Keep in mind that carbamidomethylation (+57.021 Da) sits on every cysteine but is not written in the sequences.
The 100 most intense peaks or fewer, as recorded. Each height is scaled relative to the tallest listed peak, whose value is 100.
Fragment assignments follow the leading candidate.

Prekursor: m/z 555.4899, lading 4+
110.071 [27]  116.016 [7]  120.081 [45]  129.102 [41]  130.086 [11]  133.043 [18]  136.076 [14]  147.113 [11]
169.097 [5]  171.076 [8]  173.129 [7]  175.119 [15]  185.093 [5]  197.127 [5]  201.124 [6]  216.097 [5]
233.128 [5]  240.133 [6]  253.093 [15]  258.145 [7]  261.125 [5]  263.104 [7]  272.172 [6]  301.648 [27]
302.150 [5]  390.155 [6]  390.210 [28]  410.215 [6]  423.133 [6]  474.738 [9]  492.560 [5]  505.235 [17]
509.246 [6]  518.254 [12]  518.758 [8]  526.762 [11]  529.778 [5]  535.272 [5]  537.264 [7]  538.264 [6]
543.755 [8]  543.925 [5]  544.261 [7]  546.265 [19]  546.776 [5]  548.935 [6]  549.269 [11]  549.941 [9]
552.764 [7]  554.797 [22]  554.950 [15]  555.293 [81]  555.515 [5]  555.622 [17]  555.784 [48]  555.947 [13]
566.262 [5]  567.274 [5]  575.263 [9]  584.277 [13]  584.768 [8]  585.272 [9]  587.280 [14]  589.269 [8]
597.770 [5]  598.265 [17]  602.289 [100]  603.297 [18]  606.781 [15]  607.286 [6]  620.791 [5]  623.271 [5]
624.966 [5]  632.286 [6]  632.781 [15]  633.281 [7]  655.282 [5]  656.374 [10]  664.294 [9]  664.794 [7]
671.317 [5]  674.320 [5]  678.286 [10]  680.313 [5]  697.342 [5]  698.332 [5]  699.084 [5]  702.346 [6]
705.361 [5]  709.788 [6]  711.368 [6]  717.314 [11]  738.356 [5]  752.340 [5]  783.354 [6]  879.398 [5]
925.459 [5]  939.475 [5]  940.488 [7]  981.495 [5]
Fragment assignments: imm H at 110.07, imm F at 120.08, imm C(cam) at 133.04, y1+ at 175.12, b2+ at 253.09, y5++ at 301.65, y5++ 13C at 302.15, b3+ at 390.16, y3+ at 390.21, internal CFD at 423.13, b8++ at 474.74, y4+ at 505.24, b9-H2O++ at 509.25, b9++ at 518.25, b9++ 13C at 518.76, y5-H2O+ at 584.28, y5-NH3+ at 585.27, b10-H2O++ at 589.27, b10++ at 598.27, y5+ at 602.29, y5+ 13C at 603.30, b11++ at 678.29, y6+ at 717.31
Suggested sequence: DHHTRSITSCCFDPDSQR (0.99)
Error: +1.1 ppm
Precursor neutral mass: 2217.930 Da

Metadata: Fragmentation used: HCD. The sample consists of synthetic peptides.